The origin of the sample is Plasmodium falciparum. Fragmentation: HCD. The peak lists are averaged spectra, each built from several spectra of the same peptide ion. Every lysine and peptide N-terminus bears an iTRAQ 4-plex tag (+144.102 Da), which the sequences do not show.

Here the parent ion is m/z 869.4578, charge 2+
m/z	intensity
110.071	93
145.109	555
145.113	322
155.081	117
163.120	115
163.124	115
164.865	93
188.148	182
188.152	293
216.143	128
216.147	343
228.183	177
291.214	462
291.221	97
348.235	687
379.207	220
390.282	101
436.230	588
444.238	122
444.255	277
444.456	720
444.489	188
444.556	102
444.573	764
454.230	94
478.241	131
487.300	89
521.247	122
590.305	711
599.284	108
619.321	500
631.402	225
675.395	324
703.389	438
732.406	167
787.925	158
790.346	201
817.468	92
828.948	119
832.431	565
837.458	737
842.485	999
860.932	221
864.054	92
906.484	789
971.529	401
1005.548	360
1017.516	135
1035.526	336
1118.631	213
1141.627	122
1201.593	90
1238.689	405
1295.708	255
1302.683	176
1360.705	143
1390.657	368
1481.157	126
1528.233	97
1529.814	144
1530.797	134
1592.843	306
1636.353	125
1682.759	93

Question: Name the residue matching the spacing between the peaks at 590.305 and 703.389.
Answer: It works out to 113.084, which fits leucine or isoleucine (L/I) (residue mass 113.084).

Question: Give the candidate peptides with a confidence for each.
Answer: AYGPGIEPTGNM(+15.99)VK (confidence 0.99)

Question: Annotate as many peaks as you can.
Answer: 842.485: y7-CH4SO, 906.484: y7, 837.458: p-CH4SO++, 590.305: b5, 436.230: b3, 832.431: b7, 145.109: intact tag, 291.214: y1, 703.389: b6, 1238.689: y11-CH4SO, 971.529: y8-CH4SO, 216.147: b1, 1035.526: y8, 675.395: a6, 188.152: a1, 1295.708: y12-CH4SO, 379.207: b2, 1302.683: y11, 1017.516: y8-H2O, 1141.627: y10-CH4SO, 390.282: y2, 1201.593: b11

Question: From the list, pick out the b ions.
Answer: b1, b2, b3, b5, b6, b7 and b11.

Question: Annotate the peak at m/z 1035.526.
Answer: Identity of m/z 1035.526: y8 - the last 8 residues (EPTGNMVK), charge 1+.

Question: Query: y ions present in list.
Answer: y1, y2, y7, y8 and y11.